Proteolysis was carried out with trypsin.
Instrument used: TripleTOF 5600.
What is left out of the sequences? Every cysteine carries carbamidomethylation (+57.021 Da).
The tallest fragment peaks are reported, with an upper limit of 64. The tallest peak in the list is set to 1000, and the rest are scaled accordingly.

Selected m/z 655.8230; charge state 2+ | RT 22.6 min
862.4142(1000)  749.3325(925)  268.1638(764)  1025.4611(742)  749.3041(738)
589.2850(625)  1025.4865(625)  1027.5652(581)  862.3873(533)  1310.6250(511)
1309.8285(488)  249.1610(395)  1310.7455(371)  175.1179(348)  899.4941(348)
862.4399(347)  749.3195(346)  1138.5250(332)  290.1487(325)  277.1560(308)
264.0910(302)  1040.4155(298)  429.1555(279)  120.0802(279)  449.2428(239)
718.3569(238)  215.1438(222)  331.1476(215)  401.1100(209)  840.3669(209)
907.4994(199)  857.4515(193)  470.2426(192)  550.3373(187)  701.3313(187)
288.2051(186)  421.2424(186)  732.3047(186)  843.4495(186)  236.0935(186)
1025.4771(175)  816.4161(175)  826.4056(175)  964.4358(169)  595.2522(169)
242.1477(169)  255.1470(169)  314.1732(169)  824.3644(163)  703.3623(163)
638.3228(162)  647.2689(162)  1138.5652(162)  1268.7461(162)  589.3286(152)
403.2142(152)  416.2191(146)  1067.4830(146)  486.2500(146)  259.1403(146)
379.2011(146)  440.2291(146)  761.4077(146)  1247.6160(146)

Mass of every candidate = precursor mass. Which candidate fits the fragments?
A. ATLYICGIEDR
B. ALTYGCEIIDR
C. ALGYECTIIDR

Candidate A: ATLYICGIEDR.

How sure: confident, 99%
Ion assignments: 175.1179 is y1; 290.1487 is y2; 589.2850 is y5; 749.3195 is y6; 862.4142 is y7; 1025.4771 is y8; 1138.5652 is y9; 449.2428 is b4; 732.3047 is y6-NH3; 268.1638 is b3-H2O; 331.1476 is ICG internal